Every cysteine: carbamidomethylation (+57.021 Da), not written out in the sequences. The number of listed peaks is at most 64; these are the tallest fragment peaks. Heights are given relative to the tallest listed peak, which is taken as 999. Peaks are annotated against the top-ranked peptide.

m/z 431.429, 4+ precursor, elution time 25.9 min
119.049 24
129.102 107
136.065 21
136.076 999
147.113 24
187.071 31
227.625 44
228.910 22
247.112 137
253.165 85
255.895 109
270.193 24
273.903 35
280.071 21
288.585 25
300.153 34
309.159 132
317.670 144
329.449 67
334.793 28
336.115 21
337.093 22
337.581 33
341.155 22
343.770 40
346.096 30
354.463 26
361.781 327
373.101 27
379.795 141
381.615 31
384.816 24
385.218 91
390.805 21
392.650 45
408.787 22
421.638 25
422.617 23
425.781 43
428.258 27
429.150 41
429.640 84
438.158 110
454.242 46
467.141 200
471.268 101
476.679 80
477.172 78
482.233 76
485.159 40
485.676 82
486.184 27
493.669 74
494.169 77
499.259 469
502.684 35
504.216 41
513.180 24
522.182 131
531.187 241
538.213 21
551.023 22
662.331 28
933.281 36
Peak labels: y1-H2O = 129.102, immonium Y = 136.076, y1 = 147.113, internal-GE = 187.071, b2-NH3 = 253.165, b2 = 270.193, y5-H2O++ = 337.093, y5-NH3++ = 337.581, y5++ = 346.096, y6-NH3++ = 373.101, y6++ = 381.615, b3 = 385.218, y7-H2O++ = 429.150, y7-NH3++ = 429.640, y7++ = 438.158, a4 = 471.268, b4-NH3 = 482.233, y8-H2O++ = 493.669, y8-NH3++ = 494.169, b4 = 499.259, y8++ = 502.684, y9-H2O++ = 522.182, y9++ = 531.187, y4 = 538.213, b5 = 662.331
Ranking:
  LRDNYGELADCCAK plus a calcium ion in place of two protons (+37.947 Da), site not determined (90%)
Protein match: Albumin (Alb, P02770)
Position in protein: 104-117
Taxon: Rattus norvegicus

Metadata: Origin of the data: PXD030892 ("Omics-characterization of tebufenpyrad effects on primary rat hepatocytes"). Derived from Rattus norvegicus. Conditions of this sample: treatment: vehicle (DMSO); dose: 0 µM (1% DMSO); time: 24 h. Peptides were produced with trypsin as the protease. Instrument used: Q Exactive.